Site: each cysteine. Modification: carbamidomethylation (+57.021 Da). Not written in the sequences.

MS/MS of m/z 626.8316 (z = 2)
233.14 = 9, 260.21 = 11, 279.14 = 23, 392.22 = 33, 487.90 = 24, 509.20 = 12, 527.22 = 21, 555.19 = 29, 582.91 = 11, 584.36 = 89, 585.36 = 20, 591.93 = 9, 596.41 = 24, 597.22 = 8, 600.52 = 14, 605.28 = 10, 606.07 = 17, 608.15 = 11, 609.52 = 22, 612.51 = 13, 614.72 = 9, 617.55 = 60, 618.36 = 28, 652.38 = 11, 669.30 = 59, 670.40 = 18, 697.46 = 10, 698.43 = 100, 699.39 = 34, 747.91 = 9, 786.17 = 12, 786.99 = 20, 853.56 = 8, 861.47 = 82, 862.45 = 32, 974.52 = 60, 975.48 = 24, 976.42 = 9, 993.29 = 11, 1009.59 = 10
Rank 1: YDLYNPNILK (99%)
Modifications: none
Chemical formula: C59H89N13O17
Monoisotopic mass: 1251.6499 Da
Precursor mass error: -1.0 ppm
Explained intensity: 68%
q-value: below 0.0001
Protein: Large ribosomal subunit protein bL19m (A0A8W8MXV7)
Taxon: Magallana gigas
Precursor neutral mass: 1251.649 Da
Order not shown by the fragments: Y1-D2, P6-I8, L9-K10
Peak assignments: y(2) 260.21, y(5) 584.36, y(6) 698.43, y(7) 861.47, y(8) 974.52, y(8)^2 487.90, b(2) 279.14, b(3) 392.22, b(4) 555.19, b(5) 669.30, a(4) 527.22, p-H2O^2 617.55, y(5) isotope 585.36, b(5) isotope 670.40, y(6) isotope 699.39, y(7) isotope 862.45

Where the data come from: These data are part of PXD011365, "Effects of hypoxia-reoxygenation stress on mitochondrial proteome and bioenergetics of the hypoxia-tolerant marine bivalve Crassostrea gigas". Organism: Magallana gigas. Conditions of this sample: material: gill mitochondria; extract: phosphoprotein-enriched mitochondrial proteins. Digested with trypsin. Low-resolution MS/MS; allow 0.5 m/z on fragment masses.